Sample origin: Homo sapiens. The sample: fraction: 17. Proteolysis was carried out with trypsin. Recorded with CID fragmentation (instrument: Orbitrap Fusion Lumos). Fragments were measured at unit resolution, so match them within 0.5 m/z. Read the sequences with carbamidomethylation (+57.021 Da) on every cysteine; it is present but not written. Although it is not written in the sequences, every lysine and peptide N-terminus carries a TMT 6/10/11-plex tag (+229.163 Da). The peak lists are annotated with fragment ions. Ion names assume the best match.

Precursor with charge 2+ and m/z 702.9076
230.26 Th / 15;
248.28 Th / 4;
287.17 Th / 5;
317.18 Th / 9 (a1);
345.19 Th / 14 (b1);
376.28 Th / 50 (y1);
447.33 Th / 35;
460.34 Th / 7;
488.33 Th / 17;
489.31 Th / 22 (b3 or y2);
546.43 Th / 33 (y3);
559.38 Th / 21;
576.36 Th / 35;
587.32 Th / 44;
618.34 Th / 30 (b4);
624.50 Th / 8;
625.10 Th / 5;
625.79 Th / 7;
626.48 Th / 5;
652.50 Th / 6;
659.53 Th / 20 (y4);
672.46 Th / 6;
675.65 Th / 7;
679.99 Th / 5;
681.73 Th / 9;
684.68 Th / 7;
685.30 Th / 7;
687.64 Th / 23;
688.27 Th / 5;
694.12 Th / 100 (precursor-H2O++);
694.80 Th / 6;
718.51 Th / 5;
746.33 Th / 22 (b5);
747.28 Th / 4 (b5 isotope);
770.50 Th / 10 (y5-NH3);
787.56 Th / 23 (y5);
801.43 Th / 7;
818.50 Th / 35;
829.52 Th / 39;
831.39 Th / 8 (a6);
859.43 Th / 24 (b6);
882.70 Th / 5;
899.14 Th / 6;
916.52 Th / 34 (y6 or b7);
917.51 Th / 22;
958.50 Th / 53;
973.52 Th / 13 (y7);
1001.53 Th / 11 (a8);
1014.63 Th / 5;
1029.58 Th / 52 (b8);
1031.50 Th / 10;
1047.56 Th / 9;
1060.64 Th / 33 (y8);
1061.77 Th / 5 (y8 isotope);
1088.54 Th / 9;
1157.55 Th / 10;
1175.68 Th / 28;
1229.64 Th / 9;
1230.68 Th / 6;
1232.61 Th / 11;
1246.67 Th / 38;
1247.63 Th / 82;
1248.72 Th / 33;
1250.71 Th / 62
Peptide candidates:
1. DSGEQLGIK - 99%
Monoisotopic mass: 1403.8026 Da; Precursor error: -1.4 ppm; Matched intensity: 40%; Species: Homo sapiens; Measured neutral mass: 1403.801 Da; Order taken from the database: G3-E4, G7-I8